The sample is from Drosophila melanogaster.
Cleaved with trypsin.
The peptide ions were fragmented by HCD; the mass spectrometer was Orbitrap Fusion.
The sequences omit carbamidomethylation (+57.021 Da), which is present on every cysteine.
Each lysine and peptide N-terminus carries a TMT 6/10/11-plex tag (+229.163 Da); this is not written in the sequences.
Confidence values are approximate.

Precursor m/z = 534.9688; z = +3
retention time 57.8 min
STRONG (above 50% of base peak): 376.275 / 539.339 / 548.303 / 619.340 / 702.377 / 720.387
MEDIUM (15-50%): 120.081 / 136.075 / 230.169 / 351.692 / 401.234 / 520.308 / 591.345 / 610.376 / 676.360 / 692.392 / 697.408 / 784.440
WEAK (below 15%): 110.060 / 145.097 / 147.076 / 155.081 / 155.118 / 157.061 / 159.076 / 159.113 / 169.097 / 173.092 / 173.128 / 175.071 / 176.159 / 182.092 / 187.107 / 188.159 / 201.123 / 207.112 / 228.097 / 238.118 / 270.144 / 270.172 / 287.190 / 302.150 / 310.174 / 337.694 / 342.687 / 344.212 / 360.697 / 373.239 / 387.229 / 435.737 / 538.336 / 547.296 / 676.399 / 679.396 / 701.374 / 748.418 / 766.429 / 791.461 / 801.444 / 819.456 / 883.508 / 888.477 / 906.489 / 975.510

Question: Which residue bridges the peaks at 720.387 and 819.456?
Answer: The two peaks differ by 99.069; this matches valine (V), residue mass 99.068.

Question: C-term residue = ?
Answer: Lysine, written K.

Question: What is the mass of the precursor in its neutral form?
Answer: It is 1601.885 Da, since (m/z − 1.00728) × 3 gives that value.

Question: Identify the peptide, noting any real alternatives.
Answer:
#1 GGGFATVSSAYK, probability 99%

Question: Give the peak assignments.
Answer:
y(1): 376.275
y(2): 539.339
y(2)++: 270.172
y(3): 610.376
y(4): 697.408
y(5): 784.440
y(6): 883.508
b(1): 287.190
b(2): 344.212
b(3): 401.234
b(4): 548.303
b(5): 619.340
b(6): 720.387
b(7): 819.456
b(8): 906.489
y(4)-H2O: 679.396
y(5)-H2O: 766.429
b(6)-H2O: 702.377
b(7)-H2O: 801.444
b(8)-H2O: 888.477
b(9)-H2O: 975.510
a(3): 373.239
a(4): 520.308
a(5): 591.345
a(6): 692.392
a(7): 791.461
internal AT-CO: 145.097
internal SS-CO: 147.076
internal AT-H2O: 155.081
internal SS-H2O: 157.061
internal SA: 159.076
internal VS-CO: 159.113
internal VS-H2O: 169.097
internal AT: 173.092
internal TV-CO: 173.128
internal SS: 175.071
internal VS: 187.107
internal TV: 201.123
Imm-F: 120.081
Imm-Y: 136.075
tag ion: 230.169

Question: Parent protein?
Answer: Myosin heavy chain, muscle (Mhc, P05661), residues 642 to 653; the same sequence is also encoded elsewhere (other genes: 2).

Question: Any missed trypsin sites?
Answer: None present.

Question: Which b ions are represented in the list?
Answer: b1, b2, b3, b4, b5, b6, b7 and b8.